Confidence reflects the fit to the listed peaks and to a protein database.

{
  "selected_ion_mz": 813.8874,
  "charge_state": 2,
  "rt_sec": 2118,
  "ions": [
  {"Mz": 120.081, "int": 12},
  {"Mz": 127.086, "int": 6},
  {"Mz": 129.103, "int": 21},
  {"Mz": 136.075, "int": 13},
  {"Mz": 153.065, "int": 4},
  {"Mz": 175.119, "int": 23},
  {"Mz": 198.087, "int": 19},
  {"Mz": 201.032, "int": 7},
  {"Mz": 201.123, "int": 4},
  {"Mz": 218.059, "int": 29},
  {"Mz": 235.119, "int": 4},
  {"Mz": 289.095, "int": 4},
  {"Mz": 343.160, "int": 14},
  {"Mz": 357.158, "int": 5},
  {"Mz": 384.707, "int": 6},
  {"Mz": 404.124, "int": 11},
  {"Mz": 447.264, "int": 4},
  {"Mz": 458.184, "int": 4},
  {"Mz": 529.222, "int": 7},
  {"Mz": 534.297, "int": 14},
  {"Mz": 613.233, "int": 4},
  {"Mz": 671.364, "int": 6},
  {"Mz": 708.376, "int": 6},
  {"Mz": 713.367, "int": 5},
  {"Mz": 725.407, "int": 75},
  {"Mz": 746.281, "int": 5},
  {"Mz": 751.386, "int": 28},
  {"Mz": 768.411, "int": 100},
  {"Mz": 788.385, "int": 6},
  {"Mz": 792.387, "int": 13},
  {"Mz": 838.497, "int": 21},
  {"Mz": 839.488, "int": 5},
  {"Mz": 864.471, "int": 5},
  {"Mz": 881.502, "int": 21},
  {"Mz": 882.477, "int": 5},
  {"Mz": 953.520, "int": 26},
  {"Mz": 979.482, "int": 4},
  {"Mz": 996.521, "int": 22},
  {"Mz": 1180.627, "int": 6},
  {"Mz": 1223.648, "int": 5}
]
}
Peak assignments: y1 (175.119), b2 (218.059), internal PH (235.119), b3 (289.095), internal DGGI (343.160), b4 (404.124), y3 (447.264), y4 (534.297), b7-H2O (613.233), y5 (671.364), b8 (746.281), y6-NH3 (751.386), y6 (768.411), y7-NH3 (864.471), y7 (881.502), y8-NH3 (979.482), y8 (996.521), y11 (1223.648)
Proposed peptide: GC(cam)ADGGIDIPHSTK(carb)R
Confidence: 90%
Modifications: carbamidomethylation on C2 and carbamylation on K14
Elemental formula: C65H107N23O24S
Monoisotopic mass: 1625.7580 Da
Cleavages seen: 10 of 14
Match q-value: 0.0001
Protein match: Large ribosomal subunit protein uL18 (DPMN_151457, A0A9D4J6Z2)
Residues whose order the peaks leave open: G1-C2, G5-I7, T13-K14

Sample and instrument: The sample originates from Dreissena polymorpha. Proteins were subjected to digestion with trypsin. Spectrometer: Q Exactive.